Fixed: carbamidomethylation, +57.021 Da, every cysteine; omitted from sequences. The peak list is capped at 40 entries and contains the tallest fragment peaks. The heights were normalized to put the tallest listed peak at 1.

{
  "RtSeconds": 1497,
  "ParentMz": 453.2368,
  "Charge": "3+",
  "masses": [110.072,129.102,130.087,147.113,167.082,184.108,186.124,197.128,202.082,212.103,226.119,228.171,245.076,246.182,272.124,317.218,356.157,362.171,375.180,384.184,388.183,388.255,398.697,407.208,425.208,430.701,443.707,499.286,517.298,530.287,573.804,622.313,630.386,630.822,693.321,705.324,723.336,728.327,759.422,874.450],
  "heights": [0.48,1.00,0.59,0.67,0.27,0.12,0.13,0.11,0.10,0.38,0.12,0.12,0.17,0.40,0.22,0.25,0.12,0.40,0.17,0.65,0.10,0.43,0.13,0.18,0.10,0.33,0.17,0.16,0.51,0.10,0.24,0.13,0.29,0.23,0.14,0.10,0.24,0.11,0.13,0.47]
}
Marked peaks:
147.11 → y1 +K
246.18 → y2 +V
317.22 → y3 +A
388.26 → y4 +A
517.30 → y5 +E
630.39 → y6 +I
759.42 → y7 +E
874.45 → y8 +D
530.29 → y10 2+ +GK
573.80 → y11 2+ +S
630.82 → y12 2+ +N
212.10 → b2 +PN
356.16 → b4 +SG
728.33 → b7 +KDE
129.10 → y1-H2O
130.09 → y1-NH3
228.17 → y2-H2O
499.29 → y5-H2O
622.31 → y12-NH3 2+
184.11 → a2
186.12 → int. GK
202.08 → int. NS
245.08 → int. DE
272.12 → int. EAA
388.18 → int. SGKD
Best match: PNSGKDEIEAAVK 0.99
Chemical formula: C57H96N16O22
Theoretical neutral mass: 1356.6885 Da
Explained intensity: 67%
Bond coverage: 12 of 12
Species: Homo sapiens
Stretches of unproven order: none

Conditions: This one is from Homo sapiens. Fragmentation was done with HCD.